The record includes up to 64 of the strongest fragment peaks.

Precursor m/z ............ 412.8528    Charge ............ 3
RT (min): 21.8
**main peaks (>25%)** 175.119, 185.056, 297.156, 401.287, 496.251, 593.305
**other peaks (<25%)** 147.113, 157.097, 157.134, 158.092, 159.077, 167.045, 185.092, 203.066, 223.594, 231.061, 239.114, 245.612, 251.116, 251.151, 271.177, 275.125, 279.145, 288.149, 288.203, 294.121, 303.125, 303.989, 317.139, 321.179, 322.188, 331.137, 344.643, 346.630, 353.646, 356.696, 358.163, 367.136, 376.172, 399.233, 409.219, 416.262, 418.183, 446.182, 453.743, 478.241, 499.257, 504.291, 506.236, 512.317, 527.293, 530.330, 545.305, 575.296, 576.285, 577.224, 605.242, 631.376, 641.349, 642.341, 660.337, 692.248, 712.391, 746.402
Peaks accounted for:
- 175.119: y1+
- 288.203: y2+
- 416.262: y3+
- 545.305: y4+
- 660.337: y5+
- 317.139: b2+
- 446.182: b3+
- 223.594: b3++
- 577.224: b4+
- 692.248: b5+
- 346.630: b5++
- 158.092: y1-NH3+
- 271.177: y2-NH3+
- 399.233: y3-NH3+
- 527.293: y4-H2O+
- 418.183: a3+
Match: C[Carbamidomethyl]REMDEQIR (99%)
Modified residues: carbamidomethylation on C1
Precursor mass error: -1.7 ppm
Explained intensity: 18%
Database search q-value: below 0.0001
Apparently also in the isolation window: THHNDTELIR, charge 3, m/z 412.54; its peaks: b2+ 239.114, b3+ 376.172, y3+ 401.287, y4+ 530.330, b5+ 605.242, y5+ 631.376, y6+ 746.402

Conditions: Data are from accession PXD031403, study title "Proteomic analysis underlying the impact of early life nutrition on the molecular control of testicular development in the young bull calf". The sample was taken from Bos taurus. Recorded for this sample: material: testes parenchyma. Proteolysis was carried out with trypsin. Run on Q Exactive, fragmented with HCD.